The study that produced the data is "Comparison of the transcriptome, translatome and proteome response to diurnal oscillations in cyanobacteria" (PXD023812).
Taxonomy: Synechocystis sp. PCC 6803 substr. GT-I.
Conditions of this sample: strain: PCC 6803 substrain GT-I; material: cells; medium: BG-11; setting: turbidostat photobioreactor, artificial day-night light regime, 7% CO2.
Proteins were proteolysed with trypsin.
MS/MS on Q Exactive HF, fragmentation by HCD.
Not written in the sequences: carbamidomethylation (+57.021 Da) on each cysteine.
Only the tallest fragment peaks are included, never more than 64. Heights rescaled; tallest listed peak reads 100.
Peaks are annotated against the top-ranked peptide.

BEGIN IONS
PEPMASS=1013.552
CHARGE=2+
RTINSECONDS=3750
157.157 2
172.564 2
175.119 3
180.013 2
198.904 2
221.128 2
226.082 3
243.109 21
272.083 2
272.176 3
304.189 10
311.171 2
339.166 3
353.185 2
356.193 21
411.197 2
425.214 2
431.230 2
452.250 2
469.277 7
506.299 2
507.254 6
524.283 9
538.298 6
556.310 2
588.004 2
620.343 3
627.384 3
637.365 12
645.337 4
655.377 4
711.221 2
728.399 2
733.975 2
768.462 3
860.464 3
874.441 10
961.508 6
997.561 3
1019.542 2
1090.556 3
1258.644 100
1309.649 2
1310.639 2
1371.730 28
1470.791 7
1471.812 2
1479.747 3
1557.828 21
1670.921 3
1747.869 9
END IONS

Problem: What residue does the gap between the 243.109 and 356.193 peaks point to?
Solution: Peak-to-peak difference 113.084; matches leucine or isoleucine (L/I), residue mass 113.084.

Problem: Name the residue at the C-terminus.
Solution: Arginine [R].

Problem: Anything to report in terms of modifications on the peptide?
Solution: No, none.

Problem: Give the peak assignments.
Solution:
y1 +R 175.12
y7 860.46
y8 +T 961.51
y9 +E 1090.56
y11 +PA 1258.64
y12 +I 1371.73
y13 +V 1470.79
y14 +S 1557.83
y15 +L 1670.92
b2 +NQ 243.11
b3 +L 356.19
b4 +L 469.28
b5 +S 556.31
b6 +V 655.38
b7 +I 768.46
b2-NH3 226.08
b3-NH3 339.17
b4-NH3 452.25
b5-H2O 538.30
b6-H2O 637.37
a6 627.38

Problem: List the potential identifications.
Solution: NQLLSVIPAETPLQEAFR (99%)